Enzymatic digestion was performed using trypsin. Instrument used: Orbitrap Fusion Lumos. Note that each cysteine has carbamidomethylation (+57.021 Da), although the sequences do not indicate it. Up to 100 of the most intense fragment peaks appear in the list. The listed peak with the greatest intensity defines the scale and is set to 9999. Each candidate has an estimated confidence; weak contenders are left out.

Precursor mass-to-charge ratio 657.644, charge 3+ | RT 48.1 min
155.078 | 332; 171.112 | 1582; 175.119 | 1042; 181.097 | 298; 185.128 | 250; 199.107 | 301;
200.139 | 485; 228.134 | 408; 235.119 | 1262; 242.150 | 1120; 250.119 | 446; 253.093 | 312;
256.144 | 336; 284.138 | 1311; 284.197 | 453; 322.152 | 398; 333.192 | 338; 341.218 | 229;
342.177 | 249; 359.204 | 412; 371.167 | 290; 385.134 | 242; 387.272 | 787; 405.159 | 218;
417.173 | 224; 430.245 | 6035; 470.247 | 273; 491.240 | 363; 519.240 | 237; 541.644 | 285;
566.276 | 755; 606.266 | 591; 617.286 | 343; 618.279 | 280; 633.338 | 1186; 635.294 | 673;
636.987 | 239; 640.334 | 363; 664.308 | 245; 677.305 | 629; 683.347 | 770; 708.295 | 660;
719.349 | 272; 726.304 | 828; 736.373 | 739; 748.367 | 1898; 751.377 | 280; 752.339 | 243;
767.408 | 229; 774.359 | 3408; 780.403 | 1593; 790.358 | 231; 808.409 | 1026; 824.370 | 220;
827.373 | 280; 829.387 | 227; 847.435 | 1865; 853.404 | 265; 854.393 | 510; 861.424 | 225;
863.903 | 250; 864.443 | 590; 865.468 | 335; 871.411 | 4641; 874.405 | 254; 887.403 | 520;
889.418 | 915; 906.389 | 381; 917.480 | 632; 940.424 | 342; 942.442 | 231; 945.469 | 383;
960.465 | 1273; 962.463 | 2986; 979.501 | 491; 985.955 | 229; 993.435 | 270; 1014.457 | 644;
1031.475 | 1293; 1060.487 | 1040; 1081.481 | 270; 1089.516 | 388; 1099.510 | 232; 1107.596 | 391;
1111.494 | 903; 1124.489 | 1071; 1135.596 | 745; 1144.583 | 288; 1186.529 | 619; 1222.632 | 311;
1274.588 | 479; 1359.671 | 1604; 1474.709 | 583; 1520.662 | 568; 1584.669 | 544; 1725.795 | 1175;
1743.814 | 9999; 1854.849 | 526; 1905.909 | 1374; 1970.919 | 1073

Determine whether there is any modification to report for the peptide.
Yes, the peptide bears oxidation on M6.

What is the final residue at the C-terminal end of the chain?
R = arginine.

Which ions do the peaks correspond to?
175.119 [y1 +R] | 387.272 [y3 +LV] | 633.338 [y5 +MD] | 748.367 [y6 +D] | 847.435 [y7 +V] | 962.463 [y8 +D] | 1099.510 [y9 +H] | 829.387 [y14^2+] | 470.247 [b4] | 1124.489 [b10] | 1584.669 [b14] | 808.409 [b8-CH4SO] | 854.393 [b8-H2O] | 945.469 [b9-CH4SO] | 1060.487 [b10-CH4SO] | 1274.588 [b12-CH4SO] | 726.304 [b13-H2O^2+] | 1520.662 [b14-CH4SO] | 1970.919 [precursor]

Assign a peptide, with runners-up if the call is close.
1) GQQRPM[Oxidation]TGHDVDMDLVR (prob. 0.99)